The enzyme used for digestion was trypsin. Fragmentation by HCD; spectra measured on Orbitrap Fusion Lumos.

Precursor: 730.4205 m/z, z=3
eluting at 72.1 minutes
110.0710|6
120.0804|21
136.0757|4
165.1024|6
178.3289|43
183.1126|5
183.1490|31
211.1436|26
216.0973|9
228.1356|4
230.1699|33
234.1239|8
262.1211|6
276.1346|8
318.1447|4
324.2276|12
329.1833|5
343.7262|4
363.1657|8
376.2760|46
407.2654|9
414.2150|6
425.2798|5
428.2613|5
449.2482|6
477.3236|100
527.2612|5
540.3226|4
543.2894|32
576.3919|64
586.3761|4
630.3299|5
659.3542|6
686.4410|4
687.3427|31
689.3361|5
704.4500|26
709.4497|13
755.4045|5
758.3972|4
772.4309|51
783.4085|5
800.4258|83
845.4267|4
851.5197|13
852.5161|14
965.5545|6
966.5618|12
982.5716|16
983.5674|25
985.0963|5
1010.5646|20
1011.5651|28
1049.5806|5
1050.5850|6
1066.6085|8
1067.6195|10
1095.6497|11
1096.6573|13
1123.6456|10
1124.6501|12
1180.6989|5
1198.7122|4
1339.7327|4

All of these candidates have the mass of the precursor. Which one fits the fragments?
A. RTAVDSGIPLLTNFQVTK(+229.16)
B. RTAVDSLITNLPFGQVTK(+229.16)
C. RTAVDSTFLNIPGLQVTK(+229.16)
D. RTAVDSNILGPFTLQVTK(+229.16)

A, that is, RTAVDSGIPLLTNFQVTK(+229.16). b and y ions matched in the spectrum: 16 for A, 9 for B, 10 for C and 9 for D.

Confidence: 99%
Annotated peaks: 477.3236 is y2 | 800.4258 is b8 | 576.3919 is y3 | 772.4309 is a8 | 376.2760 is y1 | 230.1699 is intact tag | 543.2894 is b5 | 183.1490 is internal IP-CO | 687.3427 is b7 | 704.4500 is y4 | 211.1436 is internal IP | 120.0804 is imm(F) | 1010.5646 is b10 | 982.5716 is a10 | 852.5161 is y5 iso1 | 851.5197 is y5 | 1096.6573 is a11 iso1 | 1124.6501 is b11 iso1 | 966.5618 is y16(2+) | 324.2276 is internal IPL | 1095.6497 is a11 | 1123.6456 is b11 | 216.0973 is internal TN | 363.1657 is internal TNF | 1066.6085 is y7 | 276.1346 is internal FQ | 234.1239 is internal NF-CO | 965.5545 is y6 | 449.2482 is b9(2+) | 165.1024 is b3(2+) | 1050.5850 is y7-NH3 iso1 | 262.1211 is internal NF | 428.2613 is b4 | 1049.5806 is y7-NH3 | 329.1833 is internal LTN | 343.7262 is y4-H2O(2+) | 228.1356 is internal QV | 686.4410 is y4-H2O